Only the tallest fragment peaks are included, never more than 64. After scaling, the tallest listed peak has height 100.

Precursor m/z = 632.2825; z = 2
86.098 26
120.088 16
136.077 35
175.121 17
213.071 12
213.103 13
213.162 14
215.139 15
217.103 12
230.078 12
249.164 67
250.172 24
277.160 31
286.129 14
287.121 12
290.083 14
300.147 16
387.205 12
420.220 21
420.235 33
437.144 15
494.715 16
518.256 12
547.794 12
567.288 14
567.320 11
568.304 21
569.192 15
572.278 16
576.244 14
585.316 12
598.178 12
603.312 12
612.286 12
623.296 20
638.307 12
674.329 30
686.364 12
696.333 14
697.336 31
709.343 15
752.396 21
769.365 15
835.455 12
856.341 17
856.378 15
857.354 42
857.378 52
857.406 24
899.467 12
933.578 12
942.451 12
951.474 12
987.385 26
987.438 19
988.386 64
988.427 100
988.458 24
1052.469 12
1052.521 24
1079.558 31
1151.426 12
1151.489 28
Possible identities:
1. LYMC[Carbamidomethyl]EFC[Carbamidomethyl]LK (0.99)
Modifications: carbamidomethylation on C4 and carbamidomethylation on C7
Elemental formula: C56H86N12O15S3
Calculated monoisotopic mass: 1262.5498 Da
Mass error: +0.5 ppm
Share of listed intensity explained: 19%
Bond coverage: 5 of 8
Protein match: Histone acetyltransferase KAT7 (KAT7, O95251)
Species: Homo sapiens
Neutral mass: 1262.550 Da
Residues the ladder does not order: L1-Y2, C7-K9
Ions assigned:
* 86.098 = immonium L/I
* 136.077 = immonium Y
* 249.164 = a2
* 277.160 = b2
* 420.235 = y3
* 567.288 = y4
* 696.333 = y5
* 856.378 = y6
* 987.438 = y7

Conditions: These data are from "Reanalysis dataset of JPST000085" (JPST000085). The sample originates from Homo sapiens. Recorded for this sample: strain: 585A1 induced pluripotent stem cell line; material: cells. Digestion: trypsin. Spectra from TripleTOF 5600.